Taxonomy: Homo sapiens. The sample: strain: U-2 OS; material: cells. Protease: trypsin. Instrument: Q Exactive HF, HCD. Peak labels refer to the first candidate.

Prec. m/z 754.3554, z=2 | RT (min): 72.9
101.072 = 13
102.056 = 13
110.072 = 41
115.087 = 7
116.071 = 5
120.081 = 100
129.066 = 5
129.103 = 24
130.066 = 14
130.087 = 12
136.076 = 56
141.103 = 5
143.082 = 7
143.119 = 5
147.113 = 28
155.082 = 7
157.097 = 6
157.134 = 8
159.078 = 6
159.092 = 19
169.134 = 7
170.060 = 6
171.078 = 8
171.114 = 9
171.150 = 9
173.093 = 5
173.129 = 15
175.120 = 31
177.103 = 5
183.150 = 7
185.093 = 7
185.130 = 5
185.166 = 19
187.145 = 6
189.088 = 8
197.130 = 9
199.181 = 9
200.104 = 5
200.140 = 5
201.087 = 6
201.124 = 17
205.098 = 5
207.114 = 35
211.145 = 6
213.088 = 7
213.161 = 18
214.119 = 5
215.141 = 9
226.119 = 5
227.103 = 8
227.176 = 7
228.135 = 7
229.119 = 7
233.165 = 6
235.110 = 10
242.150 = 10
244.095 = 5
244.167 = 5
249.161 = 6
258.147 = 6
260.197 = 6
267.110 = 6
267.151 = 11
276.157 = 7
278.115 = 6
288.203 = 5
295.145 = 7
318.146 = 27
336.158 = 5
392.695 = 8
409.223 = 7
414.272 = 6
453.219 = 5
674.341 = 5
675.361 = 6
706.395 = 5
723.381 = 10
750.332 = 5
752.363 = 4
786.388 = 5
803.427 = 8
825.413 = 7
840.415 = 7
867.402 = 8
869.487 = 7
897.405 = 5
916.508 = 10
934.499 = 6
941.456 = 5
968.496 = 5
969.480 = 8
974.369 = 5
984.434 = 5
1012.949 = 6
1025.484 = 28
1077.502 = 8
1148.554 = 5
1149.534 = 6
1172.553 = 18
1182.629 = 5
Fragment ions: 147.113 is y1 +K, 276.157 is y2 +E, 1025.484 is y9, 1172.553 is y10 +F, 189.088 is b2 +ST, 336.158 is b3 +F, 129.103 is y1-H2O, 130.087 is y1-NH3, 258.147 is y2-H2O, 171.078 is b2-H2O, 318.146 is b3-H2O, 453.219 is internal-TFFG, 102.056 is immonium E, 120.081 is immonium F
Likeliest peptide: STFFGTSDEFIEK
Certainty: firm, 99%
Modifications: none
Formula: C69H98N14O24
Bond coverage: 5 of 12
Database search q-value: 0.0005
Source protein: Sorting nexin-11 (SNX11, Q9Y5W9)
Residues: 86-98
Organism: Homo sapiens
Neutral mass: 1506.696 Da
Order not fixed by the main ion series: S1-T2, G5-I11